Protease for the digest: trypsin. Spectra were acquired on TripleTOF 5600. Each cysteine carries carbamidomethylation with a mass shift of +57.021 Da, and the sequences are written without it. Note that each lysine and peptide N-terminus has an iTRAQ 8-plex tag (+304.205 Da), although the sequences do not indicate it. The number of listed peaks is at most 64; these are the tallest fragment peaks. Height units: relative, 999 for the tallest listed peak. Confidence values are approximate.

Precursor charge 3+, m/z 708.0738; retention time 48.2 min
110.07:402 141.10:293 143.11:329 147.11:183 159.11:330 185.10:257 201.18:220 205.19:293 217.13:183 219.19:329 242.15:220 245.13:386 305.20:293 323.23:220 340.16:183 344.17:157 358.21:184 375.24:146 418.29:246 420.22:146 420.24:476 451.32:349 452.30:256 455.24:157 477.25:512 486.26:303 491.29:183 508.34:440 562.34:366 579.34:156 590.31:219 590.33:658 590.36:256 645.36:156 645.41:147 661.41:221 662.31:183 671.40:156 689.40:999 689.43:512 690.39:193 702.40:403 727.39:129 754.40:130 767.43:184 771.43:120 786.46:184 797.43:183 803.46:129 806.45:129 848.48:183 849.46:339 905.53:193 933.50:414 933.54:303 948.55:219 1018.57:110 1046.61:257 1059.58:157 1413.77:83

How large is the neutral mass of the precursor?
Subtract 1.00728 from the m/z and multiply the result by 3: 2121.200 Da.

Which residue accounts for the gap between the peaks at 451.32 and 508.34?
With a residue mass of 57.02, glycine (G) matches the gap of 57.02.

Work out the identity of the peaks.
y1 at 451.32; y2 at 508.34; y6 at 948.55; b1 at 420.24; b2 at 477.25; b3 at 590.33; b4 at 689.40; b5 at 786.46; b6 at 933.54; b7 at 1046.61; y7-NH3 at 1059.58; b4-H2O at 671.40; a3 at 562.34; a4 at 661.41; a6 at 905.53; p-NH3^3 at 702.40; internal PFL at 358.21; immonium H at 110.07

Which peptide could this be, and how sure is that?
#1 DGIVPFLQVFGHGK - firm

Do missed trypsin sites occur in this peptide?
Missed sites: 0.